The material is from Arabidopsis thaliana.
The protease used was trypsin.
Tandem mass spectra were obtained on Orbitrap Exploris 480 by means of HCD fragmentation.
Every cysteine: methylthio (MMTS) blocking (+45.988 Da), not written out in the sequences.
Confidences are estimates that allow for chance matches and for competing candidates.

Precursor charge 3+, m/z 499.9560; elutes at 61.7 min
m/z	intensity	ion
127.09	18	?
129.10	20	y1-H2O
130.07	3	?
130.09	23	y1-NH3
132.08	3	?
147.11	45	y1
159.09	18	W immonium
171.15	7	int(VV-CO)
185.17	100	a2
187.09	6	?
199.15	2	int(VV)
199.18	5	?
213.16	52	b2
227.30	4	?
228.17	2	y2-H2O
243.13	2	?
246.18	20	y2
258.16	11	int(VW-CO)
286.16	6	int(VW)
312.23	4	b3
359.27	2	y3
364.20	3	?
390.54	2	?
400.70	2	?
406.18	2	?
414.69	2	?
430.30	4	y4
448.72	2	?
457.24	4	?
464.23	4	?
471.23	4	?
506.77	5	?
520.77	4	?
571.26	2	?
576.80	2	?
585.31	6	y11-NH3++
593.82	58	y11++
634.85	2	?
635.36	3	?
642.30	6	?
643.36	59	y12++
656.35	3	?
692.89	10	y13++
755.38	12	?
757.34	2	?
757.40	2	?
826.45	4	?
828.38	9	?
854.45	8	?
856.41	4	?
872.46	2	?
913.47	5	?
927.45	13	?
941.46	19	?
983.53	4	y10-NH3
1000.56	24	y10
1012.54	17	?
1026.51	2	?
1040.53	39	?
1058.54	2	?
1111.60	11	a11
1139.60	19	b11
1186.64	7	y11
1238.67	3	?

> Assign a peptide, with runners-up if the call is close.
LVVWGGNRGEALVK, 99%

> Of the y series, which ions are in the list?
y1, y2, y3, y4, y10, y11, y12 and y13.